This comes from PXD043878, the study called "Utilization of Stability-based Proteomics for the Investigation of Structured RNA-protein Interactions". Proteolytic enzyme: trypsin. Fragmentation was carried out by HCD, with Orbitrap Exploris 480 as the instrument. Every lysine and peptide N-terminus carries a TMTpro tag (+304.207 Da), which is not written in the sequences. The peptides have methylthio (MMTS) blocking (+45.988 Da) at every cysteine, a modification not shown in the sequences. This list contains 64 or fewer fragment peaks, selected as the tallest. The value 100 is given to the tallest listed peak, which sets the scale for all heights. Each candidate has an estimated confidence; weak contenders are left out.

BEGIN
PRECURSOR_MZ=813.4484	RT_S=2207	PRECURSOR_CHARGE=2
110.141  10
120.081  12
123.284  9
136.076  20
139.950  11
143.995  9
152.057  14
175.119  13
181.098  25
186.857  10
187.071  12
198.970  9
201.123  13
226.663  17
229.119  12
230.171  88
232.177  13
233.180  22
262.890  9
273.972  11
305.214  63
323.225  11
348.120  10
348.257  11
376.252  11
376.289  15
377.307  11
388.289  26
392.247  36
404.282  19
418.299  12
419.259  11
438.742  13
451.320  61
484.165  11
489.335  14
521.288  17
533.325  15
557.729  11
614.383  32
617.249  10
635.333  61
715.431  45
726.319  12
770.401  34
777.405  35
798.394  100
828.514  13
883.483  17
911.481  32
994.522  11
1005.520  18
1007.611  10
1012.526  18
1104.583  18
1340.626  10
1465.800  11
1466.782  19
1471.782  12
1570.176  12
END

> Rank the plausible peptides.
SENYITYK
Conf.: 0.99

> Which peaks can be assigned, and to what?
  136.076 Imm-Y
  305.214 cleaved tag
  392.247 b_1
  451.320 y_1
  521.288 b_2
  614.383 y_2
  635.333 b_3
  715.431 y_3
  770.401 a_4
  798.394 b_4
  828.514 y_4
  883.483 a_5
  911.481 b_5
  994.522 b_6-H2O
  1012.526 b_6

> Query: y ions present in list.
y1, y2, y3 and y4.

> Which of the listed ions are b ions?
b1, b2, b3, b4, b5 and b6.

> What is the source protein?
Splicing factor 3B subunit 3 (SF3B3, Q15393), residues 252 to 259.